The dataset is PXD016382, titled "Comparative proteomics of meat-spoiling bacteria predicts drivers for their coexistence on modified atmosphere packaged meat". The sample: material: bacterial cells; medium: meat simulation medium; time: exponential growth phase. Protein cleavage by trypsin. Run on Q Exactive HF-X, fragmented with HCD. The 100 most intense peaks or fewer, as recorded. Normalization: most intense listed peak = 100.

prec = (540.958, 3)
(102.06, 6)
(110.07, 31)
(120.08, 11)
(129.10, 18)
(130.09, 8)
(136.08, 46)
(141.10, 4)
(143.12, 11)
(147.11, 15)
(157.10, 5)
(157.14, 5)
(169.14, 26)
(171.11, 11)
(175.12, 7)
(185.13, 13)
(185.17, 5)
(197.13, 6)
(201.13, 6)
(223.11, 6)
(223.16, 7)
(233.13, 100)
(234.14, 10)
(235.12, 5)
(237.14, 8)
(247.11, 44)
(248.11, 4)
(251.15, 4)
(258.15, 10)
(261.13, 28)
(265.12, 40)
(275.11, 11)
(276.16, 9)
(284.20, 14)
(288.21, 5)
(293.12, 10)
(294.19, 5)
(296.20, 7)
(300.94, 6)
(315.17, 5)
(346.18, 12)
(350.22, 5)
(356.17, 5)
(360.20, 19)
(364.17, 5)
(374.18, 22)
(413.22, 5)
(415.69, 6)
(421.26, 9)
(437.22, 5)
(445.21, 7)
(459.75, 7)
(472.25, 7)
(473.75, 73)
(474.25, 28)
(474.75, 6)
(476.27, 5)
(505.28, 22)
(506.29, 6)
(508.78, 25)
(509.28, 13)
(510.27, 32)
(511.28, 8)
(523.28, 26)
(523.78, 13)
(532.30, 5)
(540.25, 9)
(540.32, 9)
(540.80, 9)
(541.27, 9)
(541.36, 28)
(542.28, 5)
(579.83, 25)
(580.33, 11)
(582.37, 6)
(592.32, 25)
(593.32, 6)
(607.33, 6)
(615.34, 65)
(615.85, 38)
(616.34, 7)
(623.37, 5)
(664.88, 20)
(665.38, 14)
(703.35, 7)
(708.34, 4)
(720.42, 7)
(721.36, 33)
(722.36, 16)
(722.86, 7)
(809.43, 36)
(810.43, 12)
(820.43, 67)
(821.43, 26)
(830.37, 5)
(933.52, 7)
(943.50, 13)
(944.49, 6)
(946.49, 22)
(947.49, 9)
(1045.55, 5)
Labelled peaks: a1 102.06 | H immonium 110.07 | y1-18 129.10 | y1-17 130.09 | Y immonium 136.08 | internal-VA-28 143.12 | y1 147.11 | internal-AL-28 157.14 | internal-VA 171.11 | internal-AL 185.13 | internal-PH 235.12 | internal-VH 237.14 | y2-18 258.15 | a2 265.12 | b2-18 275.11 | y2 276.16 | internal-VAL 284.20 | b2 293.12 | internal-LVH 350.22 | internal-PHE 364.17 | b3-18 374.18 | y3 413.22 | internal-ALVH 421.26 | internal-HGEI 437.22 | b4-18 445.21 | y8^2 473.75 | y8^2+i 474.25 | y8^2+2i 474.75 | y4 510.27 | y4+i 511.28 | y9^2 523.28 | y9^2+i 523.78 | y10^2 579.83 | y10^2+i 580.33 | y11^2 615.34 | y11^2+i 615.85 | y12^2 664.88 | y12^2+i 665.38 | y7 809.43 | y7+i 810.43 | y8 946.49 | y8+i 947.49 | y9 1045.55
Putative peptide: EYVALVHGEIPHEK (99%)
Formula: C74H113N19O22 | Matched intensity: 50% | Backbone bonds with an ion: 10 of 13 | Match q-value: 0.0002 | Measured neutral mass: 1619.852 Da